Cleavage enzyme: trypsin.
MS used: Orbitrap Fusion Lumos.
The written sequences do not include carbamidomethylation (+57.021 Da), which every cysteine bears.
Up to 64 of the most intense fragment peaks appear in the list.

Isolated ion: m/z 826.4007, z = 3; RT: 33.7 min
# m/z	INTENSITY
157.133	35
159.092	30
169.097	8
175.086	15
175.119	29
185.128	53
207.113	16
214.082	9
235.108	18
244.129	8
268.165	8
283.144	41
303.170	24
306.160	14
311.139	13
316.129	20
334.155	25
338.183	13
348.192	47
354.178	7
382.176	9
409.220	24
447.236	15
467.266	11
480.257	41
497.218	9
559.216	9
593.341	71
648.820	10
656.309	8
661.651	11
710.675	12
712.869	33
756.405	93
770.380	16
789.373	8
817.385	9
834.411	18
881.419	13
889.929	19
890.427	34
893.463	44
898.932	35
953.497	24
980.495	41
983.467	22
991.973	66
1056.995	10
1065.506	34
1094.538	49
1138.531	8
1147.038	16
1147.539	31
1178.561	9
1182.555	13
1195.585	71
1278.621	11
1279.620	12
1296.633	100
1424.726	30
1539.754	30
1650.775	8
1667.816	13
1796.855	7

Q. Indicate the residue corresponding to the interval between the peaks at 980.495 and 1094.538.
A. The distance between the peaks is 114.043, which fits the residue mass of asparagine (N), 114.043.

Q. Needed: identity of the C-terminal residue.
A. Arginine (R).

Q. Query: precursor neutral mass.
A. Neutral mass: 2476.180 Da; formula: (m/z − 1.00728) × 3.

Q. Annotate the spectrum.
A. 175.119 y1, 338.183 y2, 409.220 y3, 480.257 y4, 593.341 y5, 756.405 y6, 893.463 y7, 447.236 y7^2, 980.495 y8, 1094.538 y9, 1195.585 y10, 1296.633 y11, 648.820 y11^2, 1424.726 y12, 712.869 y12^2, 1539.754 y13, 770.380 y13^2, 1667.816 y14, 834.411 y14^2, 1796.855 y15, 898.932 y15^2, 991.973 y16^2, 1065.506 y17^2, 710.675 y17^3, 1147.038 y18^2, 1182.555 y19^2, 185.128 b2, 348.192 b3, 1178.561 y10-17, 1278.621 y11-18, 1650.775 y14-17, 889.929 y15-18^2, 983.467 y16-17^2, 1056.995 y17-17^2, 1138.531 y18-17^2, 157.133 a2, 207.113 AY-28 internal, 235.108 AY internal, 244.129 DK internal, 283.144 YF-28 internal, 306.160 FW-28 internal, 311.139 YF internal, 316.129 WE internal, 334.155 FW internal, 382.176 AYF internal, 497.218 YFW internal, 559.216 WEQD internal, 159.092 imm W, 890.427 y15-18^2 13C, 1147.539 y18^2 13C, 1279.620 y11-18 13C

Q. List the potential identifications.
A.
  IAYFWEQDKTTNSHYLAAYR (99%)